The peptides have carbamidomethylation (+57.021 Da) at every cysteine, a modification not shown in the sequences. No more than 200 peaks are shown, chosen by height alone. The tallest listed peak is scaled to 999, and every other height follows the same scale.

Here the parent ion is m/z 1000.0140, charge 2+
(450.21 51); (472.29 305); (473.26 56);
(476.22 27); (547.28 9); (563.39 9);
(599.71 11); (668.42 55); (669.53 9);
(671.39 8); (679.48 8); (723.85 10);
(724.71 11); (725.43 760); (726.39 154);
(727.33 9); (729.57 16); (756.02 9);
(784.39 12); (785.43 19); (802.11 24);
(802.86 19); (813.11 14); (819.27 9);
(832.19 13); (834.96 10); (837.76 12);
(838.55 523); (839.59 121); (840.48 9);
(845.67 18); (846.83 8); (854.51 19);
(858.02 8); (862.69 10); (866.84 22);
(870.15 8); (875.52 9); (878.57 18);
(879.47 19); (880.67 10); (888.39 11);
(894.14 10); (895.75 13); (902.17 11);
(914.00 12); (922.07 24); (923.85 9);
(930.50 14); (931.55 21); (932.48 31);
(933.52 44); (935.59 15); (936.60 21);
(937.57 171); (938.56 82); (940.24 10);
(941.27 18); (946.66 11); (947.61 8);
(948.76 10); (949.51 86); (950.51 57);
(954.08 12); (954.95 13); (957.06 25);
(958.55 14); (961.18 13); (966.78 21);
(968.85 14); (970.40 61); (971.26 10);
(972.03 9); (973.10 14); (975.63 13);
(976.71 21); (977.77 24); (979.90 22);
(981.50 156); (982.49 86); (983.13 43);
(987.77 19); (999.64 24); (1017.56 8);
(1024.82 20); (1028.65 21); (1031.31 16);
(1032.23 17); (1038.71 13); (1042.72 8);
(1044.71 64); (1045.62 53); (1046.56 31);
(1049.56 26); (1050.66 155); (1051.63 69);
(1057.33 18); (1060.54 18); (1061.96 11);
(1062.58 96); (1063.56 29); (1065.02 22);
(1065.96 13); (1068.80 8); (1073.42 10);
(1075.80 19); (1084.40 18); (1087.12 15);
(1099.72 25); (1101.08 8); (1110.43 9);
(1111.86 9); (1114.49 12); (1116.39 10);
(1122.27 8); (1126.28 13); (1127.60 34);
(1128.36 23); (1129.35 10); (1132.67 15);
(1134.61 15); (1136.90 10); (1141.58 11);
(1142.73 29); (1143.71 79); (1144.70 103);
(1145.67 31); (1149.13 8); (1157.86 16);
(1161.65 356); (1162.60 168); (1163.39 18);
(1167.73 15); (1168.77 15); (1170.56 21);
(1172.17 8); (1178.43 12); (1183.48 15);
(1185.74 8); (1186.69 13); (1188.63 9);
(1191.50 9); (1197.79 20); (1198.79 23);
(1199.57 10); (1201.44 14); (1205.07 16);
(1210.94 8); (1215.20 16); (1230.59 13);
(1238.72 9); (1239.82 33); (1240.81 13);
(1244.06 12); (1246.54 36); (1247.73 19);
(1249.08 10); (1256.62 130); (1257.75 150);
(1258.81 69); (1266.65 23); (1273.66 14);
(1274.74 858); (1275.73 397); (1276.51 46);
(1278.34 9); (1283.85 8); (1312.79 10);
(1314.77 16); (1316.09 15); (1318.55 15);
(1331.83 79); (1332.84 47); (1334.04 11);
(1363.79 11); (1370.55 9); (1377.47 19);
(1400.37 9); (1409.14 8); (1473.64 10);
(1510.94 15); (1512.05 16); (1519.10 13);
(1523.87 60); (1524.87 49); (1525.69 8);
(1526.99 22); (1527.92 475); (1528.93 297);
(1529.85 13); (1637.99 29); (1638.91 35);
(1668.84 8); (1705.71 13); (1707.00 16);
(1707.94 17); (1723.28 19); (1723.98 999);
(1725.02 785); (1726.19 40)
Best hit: TLFNPDNFLVLGPVPVPC, probability 99%
Modified residues: only the fixed ones | Calculated mass: 1998.0285 Da | Error: -7.5 ppm | Matched intensity: 75% | Bond coverage: 10 of 17 | Observed mass: 1998.013 Da | Peptide ends: one end was not made by the enzyme | Order not shown by the fragments: T1-F3, P5-N7, P13-V14, P15-V16, P17-C18
Peak labels:
472.29,y4
668.42,y6
725.43,y7
838.55,y8
937.57,y9
1050.66,y10
1197.79,y11
1523.87,y14
1637.99,y15
476.22,b4
949.51,b8
1062.58,b9
1161.65,b10
1274.74,b11
1331.83,b12
1527.92,b14
1723.98,b16
931.55,b8-H2O
932.48,b8-NH3
1044.71,b9-H2O
1143.71,b10-H2O
1144.70,b10-NH3
1256.62,b11-H2O
1257.75,b11-NH3
473.26,y4 M+1
669.53,y6 M+1
726.39,y7 M+1
839.59,y8 M+1
938.56,y9 M+1
950.51,b8 M+1
1051.63,y10 M+1
1063.56,b9 M+1
1145.67,b10-NH3 M+1
1162.60,b10 M+1
1258.81,b11-NH3 M+1
1275.73,b11 M+1
1332.84,b12 M+1
1524.87,y14 M+1
1528.93,b14 M+1
1638.91,y15 M+1
1725.02,b16 M+1

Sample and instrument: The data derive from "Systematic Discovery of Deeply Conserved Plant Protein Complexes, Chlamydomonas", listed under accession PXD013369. The origin of the sample is Chlamydomonas reinhardtii. Experimental condition: run type: fraction series; strain: UTEX 2337 (cell wall-less); material: whole cells; extract: nuclear extract (CelLytic PN kit); method: size exclusion fractionation (BioSep-SEC-s4000), Orbitrap Fusion; fraction: 34. For digestion, trypsin was used. Fragment tolerance: 0.5 m/z.